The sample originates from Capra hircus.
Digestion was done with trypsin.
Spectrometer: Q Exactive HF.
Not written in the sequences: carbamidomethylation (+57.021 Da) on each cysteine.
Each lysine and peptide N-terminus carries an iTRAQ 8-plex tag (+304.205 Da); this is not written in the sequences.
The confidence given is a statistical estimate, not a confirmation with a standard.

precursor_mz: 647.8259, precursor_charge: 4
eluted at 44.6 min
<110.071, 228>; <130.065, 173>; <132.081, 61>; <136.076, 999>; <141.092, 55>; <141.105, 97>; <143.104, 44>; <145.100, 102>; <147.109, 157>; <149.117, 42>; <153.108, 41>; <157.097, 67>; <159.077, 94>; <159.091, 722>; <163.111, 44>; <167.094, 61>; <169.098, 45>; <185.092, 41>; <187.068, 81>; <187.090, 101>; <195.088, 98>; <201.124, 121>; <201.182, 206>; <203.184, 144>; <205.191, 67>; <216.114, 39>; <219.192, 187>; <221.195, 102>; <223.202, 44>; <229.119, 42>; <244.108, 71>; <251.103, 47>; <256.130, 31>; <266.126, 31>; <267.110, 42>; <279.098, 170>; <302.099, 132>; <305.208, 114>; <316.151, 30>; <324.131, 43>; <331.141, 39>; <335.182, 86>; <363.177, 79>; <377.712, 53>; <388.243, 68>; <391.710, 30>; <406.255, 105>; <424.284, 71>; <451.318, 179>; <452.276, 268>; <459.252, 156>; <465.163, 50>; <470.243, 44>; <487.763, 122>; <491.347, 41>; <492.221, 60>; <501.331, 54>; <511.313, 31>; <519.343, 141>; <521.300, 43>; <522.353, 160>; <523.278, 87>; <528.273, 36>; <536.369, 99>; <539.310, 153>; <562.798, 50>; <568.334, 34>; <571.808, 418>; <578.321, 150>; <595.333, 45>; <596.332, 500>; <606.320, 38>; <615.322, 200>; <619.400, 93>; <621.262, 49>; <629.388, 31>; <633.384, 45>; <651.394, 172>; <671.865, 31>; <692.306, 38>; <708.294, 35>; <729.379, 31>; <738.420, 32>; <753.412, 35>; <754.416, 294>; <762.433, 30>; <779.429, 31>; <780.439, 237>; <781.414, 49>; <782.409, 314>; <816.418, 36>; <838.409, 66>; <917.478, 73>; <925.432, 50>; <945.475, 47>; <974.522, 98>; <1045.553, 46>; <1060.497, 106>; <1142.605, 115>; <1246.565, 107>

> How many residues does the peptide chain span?
The peptide has 18 residues.

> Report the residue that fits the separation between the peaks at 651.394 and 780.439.
Spacing 129.045 -> glutamate (E), residue mass 129.043.

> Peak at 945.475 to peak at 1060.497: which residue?
They sit 115.022 apart, and that matches aspartate (D) (residue mass 115.027).

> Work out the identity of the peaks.
y1 (451.318), y2 (522.353), y3 (651.394), y4 (780.439), y5++ (459.252), y6 (974.522), y6++ (487.763), y7 (1045.553), y7++ (523.278), y8 (1142.605), y8++ (571.808), y9++ (615.322), y10++ (671.865), y11++ (729.379), b1 (452.276), b2 (539.310), b3 (596.332), b4 (782.409), b5 (945.475), b6 (1060.497), b8 (1246.565), y3-H2O (633.384), y4-H2O (762.433), y8-H2O++ (562.798), y9-H2O++ (606.320), b2-H2O (521.300), b3-H2O (578.321), a1 (424.284), a2 (511.313), a3 (568.334), a4 (754.416), a5 (917.478), internal SP-CO (157.097), internal GH-CO (167.094), internal PA (169.098), internal SP (185.092), internal GH (195.088), internal LS (201.124), internal GW-CO (216.114), internal DL (229.119), internal GW (244.108), internal YD-CO (251.103), internal SPA (256.130), internal AGH (266.126), internal HE (267.110), internal YD (279.098), internal DAD (302.099), internal DLS (316.151), internal GHE (324.131), internal SGW (331.141), internal PAGH (363.177), internal YDAD (465.163), internal PAGHE (492.221), internal PAGHEE (621.262), imm H (110.071), imm Y (136.076), imm W (159.091)

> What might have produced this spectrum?
  FSGWYDADLSPAGHEEAK - high, 99%

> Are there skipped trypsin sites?
None were missed.

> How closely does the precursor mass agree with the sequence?
By calculation the m/z is 647.8274, which means an error of -2.3 ppm.